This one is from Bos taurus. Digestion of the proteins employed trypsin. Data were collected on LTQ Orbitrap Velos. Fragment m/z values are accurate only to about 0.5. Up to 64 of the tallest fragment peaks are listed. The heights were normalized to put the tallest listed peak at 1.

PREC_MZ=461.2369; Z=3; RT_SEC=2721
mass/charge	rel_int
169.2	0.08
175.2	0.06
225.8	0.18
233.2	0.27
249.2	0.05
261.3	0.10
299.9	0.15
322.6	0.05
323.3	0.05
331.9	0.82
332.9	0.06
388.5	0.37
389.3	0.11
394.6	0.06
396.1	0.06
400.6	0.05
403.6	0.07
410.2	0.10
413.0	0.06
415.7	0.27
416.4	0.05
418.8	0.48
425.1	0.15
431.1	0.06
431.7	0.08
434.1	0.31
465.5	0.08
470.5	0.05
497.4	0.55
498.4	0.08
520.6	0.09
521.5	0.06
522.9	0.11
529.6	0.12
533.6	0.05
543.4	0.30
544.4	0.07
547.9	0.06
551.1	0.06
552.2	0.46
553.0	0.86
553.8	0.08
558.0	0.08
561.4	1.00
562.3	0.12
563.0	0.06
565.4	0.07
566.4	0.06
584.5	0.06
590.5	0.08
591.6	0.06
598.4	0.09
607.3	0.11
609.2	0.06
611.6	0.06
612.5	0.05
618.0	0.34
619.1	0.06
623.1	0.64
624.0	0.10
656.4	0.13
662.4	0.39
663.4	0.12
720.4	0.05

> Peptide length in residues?
Residues: 11.

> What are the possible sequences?
M(ox)LQAFLPDM(ox)KR
Match probability: 99%

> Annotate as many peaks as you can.
y1 at 175.2, y3++ at 225.8, a2 at 233.2, b2 at 261.3, y5++ at 331.9, y6++ at 388.5, y8++ at 497.4, y9++ at 561.4, y4 at 565.4, b5 at 607.3, y10++ at 618.0, y5 at 662.4, y5 M+1 at 663.4, b6 at 720.4

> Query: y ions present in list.
y1, y3, y4, y5, y6, y8, y9 and y10.

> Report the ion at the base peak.
mz=561.4; ion=y9++; description=the last 9 residues (QAFLPDMKR), charge 2+

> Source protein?
Hydroxysteroid 17-beta dehydrogenase 1 (HSD17B1, G3MXL9), residues 122 to 132; it is shared, with other genes numbering 2.